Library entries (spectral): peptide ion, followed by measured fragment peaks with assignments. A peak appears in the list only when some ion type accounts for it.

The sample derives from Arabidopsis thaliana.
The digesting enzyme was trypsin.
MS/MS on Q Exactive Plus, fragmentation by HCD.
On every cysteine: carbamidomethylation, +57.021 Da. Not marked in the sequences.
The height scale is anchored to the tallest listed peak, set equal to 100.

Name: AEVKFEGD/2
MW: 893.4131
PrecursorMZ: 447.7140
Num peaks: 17
102.055 61 E immonium
116.034 8 y1-H2O
120.081 49 F immonium
134.045 45 y1
173.057 6 y2-H2O
173.092 100 a2
191.066 16 y2
201.087 46 b2
302.098 5 y3-H2O
334.139 6 internal FEG
375.238 21 internal VKF
405.213 7 internal KFE
467.178 8 y4
504.282 6 internal EVKF
577.259 5 y5-H2O
595.272 19 y5
694.342 14 y6
Assignment confidence: 0.98